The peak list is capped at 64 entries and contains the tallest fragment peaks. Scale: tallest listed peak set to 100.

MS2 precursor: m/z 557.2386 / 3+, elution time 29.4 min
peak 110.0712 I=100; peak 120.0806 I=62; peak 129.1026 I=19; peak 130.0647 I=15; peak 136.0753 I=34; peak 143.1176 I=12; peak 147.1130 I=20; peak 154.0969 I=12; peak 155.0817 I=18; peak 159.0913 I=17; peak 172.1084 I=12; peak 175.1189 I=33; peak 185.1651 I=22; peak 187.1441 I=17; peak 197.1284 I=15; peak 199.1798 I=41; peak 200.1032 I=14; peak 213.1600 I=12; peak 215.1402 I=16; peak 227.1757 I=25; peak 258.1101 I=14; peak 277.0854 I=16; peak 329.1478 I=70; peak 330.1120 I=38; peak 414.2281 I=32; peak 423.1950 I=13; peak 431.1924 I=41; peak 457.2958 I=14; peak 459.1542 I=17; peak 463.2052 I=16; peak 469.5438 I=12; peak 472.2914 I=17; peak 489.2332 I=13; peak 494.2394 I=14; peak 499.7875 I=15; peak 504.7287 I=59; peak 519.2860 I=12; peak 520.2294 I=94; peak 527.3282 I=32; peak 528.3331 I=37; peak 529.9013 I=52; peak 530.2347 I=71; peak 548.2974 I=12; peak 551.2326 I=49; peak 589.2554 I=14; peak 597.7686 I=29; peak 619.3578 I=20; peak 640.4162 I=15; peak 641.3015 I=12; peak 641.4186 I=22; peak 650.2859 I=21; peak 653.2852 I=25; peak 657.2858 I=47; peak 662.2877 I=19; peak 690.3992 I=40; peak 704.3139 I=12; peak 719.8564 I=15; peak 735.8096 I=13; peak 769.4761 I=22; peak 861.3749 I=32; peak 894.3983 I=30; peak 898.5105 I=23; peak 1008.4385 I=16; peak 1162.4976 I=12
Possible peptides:
  QAM[Oxidation]EWFGFHGGAC[Carbamidomethyl]R - 99%
Elemental formula: C73H100N22O20S2
Precursor error: +0.8 ppm
Share of listed intensity explained: 48%
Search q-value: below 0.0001
Residues the ladder does not order: Q1-A2, G7-F8, G11-C13
Ions assigned: Imm-H 110.0712, Imm-F 120.0806, Imm-W 159.0913, a2 172.1084, y1 175.1189, b2 200.1032, int M[Oxidation]E 277.0854, y6(2+) 329.1478, b3-17 330.1120, y8(2+) 431.1924, b4-17 459.1542, y4 463.2052, y9(2+) 504.7287, y5 520.2294, precursor-18(3+) 551.2326, y10-17(2+) 589.2554, y10(2+) 597.7686, y11-18(2+) 653.2852, y6 657.2858, y11(2+) 662.2877, y12(2+) 735.8096, y8 861.3749, y9 1008.4385
Another precursor seems to contribute: DGLHAFPISR, 2+, precursor 556.80. Ions: b4 423.1950, y4 472.2914, b5 494.2394, y5 619.3578, b6 641.3015

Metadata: The sample under study is from Scophthalmus maximus. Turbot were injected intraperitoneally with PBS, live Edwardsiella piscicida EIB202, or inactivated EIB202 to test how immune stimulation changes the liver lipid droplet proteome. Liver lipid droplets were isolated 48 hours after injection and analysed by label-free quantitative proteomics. Sample conditions: material: liver lipid droplets; time: 48 hours post-injection; treatment: PBS injection (control). Proteins were cut into peptides with trypsin. The instrument was Q Exactive HF, and the fragmentation method was HCD.